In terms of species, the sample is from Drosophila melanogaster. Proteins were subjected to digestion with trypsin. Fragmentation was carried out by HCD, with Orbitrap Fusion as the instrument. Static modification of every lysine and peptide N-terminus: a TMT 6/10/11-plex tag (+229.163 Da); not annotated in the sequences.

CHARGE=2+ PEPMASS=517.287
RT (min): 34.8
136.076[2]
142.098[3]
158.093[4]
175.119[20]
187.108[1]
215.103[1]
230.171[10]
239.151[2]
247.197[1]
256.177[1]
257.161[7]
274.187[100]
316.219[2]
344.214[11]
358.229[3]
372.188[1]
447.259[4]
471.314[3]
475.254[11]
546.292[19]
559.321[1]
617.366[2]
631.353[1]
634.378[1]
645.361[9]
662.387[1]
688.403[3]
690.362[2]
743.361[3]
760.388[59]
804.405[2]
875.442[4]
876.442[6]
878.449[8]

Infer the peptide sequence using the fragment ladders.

A neutral mass of 1032.559 Da follows from the precursor at m/z 517.287 with charge 2+.

y ions: C-terminus first, starting mass water plus a proton (19.018):
y1 175.119: +156.101 = R
y2 274.187: +99.068 = V
y? 559.321: +285.134 = perhaps E + R, or V + W (order unknown)
y? 690.362: +131.041 = M
The gap from the last y ion to the whole peptide (MH+) is 343.20, which corresponds to N with the terminal +229.16

b ions: N-terminus first, starting mass one proton (1.007):
b1 344.214: +343.207 = N with the terminal +229.16
b2 475.254: +131.040 = M
b3 546.292: +71.038 = A
b4 645.361: +99.069 = V
b5 760.388: +115.027 = D
MH+ less water exceeds the last b ion by 255.17, corresponding to perhaps R + V (order unknown)

The peptide matched here is NMAVDVR; its mass is calculated as 1032.559 Da.

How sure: 0.99
Explained peaks: [(175.119, "y1"), (274.187, "y2"), (559.321, "y5"), (690.362, "y6"), (344.214, "b1"), (475.254, "b2"), (546.292, "b3"), (645.361, "b4"), (760.388, "b5"), (158.093, "y1-NH3"), (256.177, "y2-H2O"), (257.161, "y2-NH3"), (372.188, "y3-NH3"), (743.361, "b5-NH3"), (316.219, "a1"), (447.259, "a2"), (617.366, "a4"), (187.108, "int VD-CO"), (215.103, "int VD"), (230.171, "whole tag")]